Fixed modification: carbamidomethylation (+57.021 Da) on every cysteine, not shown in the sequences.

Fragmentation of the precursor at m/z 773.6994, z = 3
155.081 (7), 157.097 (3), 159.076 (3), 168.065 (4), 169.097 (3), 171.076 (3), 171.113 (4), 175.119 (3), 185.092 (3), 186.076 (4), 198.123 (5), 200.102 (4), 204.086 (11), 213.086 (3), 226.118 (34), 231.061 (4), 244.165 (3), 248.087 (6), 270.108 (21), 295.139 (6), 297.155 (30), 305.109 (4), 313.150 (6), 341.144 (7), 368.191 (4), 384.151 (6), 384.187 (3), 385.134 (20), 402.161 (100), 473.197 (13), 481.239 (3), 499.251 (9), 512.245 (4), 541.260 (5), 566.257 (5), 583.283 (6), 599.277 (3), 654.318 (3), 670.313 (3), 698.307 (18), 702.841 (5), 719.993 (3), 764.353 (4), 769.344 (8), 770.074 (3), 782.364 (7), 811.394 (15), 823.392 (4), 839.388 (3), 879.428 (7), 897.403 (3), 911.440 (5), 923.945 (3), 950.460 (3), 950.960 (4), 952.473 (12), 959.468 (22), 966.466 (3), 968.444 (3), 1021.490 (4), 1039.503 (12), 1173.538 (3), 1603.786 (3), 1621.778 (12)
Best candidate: VASGPSPGEGISPQSAQAPQAPGDN [0.99]
Modified residues: none; Elemental formula: C96H151N29O38; Calculated mass: 2318.0775 Da; Share of listed intensity explained: 80%; Bonds covered: 14 of 24; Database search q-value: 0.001; Observed mass: 2318.076 Da; Specificity: one end was not made by the enzyme; Order not shown by the fragments: V1-A2, S3-S6, P7-E9, P13-S15, P19-Q20, D24-N25
Peak identities: int GP (155.081); int PS-28 (157.097); int AS (159.076); int AP (169.097); b2 (171.113); int PS (185.092); int PQ-28 (198.123); int AQ (200.102); int PQ (226.118); y2-17 (231.061); y2 (248.087); int PGD (270.108); int SPQ-18 (295.139); b4-18 (297.155); y3 (305.109); int SPQ (313.150); int PGEG (341.144); int AQAP (368.191); y4-18 (384.151); int PQSA (384.187); y4-17 (385.134); y4 (402.161); y5 (473.197); b6-18 (481.239); b6 (499.251); int PQSAQ (512.245); int PGEGIS (541.260); int PQAPGD (566.257); int PQSAQA (583.283); y7 (698.307); b9-18 (764.353); y8 (769.344); b9 (782.364); a10 (811.394); b10 (839.388); y9 (897.403); b11 (952.473); y10 (968.444); b12-18 (1021.490); b12 (1039.503); b18 (1621.778)

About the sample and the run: Peptides were produced with trypsin as the protease. Fragmentation used: HCD.